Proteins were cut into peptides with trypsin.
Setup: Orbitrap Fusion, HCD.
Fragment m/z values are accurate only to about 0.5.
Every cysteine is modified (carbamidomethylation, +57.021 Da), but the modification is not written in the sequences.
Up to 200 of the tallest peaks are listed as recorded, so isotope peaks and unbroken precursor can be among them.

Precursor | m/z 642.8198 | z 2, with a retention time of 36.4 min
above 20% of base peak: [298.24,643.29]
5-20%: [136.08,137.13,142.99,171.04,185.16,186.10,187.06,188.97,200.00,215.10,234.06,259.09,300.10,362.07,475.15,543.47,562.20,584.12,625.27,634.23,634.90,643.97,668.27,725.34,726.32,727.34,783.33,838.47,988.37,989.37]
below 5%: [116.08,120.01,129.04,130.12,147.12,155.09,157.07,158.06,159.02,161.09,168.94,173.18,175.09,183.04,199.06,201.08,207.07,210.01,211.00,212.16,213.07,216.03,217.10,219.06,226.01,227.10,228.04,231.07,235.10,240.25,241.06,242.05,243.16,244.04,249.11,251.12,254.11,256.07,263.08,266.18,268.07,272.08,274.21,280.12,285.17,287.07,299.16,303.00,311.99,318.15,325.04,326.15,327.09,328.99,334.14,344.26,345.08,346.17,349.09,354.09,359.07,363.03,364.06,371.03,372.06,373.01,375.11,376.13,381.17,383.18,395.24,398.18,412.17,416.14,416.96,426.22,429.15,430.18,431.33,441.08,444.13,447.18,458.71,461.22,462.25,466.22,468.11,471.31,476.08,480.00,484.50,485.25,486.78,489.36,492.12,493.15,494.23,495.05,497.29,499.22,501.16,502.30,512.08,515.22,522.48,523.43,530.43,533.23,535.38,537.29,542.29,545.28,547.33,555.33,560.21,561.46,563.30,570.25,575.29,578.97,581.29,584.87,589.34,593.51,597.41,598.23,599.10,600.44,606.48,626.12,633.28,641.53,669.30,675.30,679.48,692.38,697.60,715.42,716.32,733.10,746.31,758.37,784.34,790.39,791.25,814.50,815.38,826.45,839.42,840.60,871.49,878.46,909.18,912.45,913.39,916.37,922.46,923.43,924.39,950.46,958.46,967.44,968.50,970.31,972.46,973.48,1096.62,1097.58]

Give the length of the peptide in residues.
Number of residues: 11.

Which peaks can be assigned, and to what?
- y2 +SK, 234.06
- y3 +Q, 362.07
- y4 +L, 475.15
- y5 +S, 562.20
- y6 +Y, 725.34
- y8 +EL, 967.44
- b2 +ST, 188.97
- b5 +EEL, 560.21
- b8 +YSL, 923.43
- y1-H2O, 129.04
- y3-NH3, 345.08
- a2, 161.09
- Imm-Y, 136.08
- y5 isotope, 563.30
- y6 isotope, 726.32
- b8 isotope, 924.39

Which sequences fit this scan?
{"STEELYSLQSK": 0.99}

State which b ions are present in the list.
b2, b5 and b8.

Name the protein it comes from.
Monopolin complex subunit CSM1 (CSM1, P25651), residues 142 to 152.

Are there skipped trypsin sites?
No.